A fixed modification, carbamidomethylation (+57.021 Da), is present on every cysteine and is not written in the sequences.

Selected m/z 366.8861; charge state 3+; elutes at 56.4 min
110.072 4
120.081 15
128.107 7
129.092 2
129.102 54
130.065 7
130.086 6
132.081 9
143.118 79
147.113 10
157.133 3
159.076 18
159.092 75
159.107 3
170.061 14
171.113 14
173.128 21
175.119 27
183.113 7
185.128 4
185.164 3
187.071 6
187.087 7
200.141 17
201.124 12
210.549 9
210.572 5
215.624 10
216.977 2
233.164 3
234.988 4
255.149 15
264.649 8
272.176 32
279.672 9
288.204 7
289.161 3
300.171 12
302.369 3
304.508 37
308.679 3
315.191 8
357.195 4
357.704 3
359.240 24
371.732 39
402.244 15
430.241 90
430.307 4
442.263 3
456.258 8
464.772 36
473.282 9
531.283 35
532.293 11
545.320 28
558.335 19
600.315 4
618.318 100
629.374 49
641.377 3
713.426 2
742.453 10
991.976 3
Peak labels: 175.119 y1 | 430.241 y4 | 215.624 y4 2+ | 558.335 y5 | 279.672 y5 2+ | 629.374 y6 | 315.191 y6 2+ | 742.453 y7 | 371.732 y7 2+ | 464.772 y8 2+ | 171.113 b2 | 357.195 b3 | 456.258 y8-NH3 2+ | 143.118 a2 | 157.133 int(LA-CO) | 159.076 int(SA) | 185.128 int(LA) | 200.141 int(AK) | 272.176 int(LW-CO) | 300.171 int(LW) | 159.092 W immonium
Shortlist:
1. GLWLAKPSAR, almost certain
Modified residues: none; Chemical formula: C51H83N15O12; Monoisotopic mass: 1097.6346 Da; Precursor mass error: +1.7 ppm; Intensity explained: 52%; Cleavages seen: 6 of 9; Species: Homo sapiens; Order not shown by the fragments: G1-L2, P7-A9

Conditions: Organism(s): Homo sapiens. The sample: material: cultured breast cancer cells. The protein sample was treated with trypsin for digestion. Fragment ions were generated by HCD.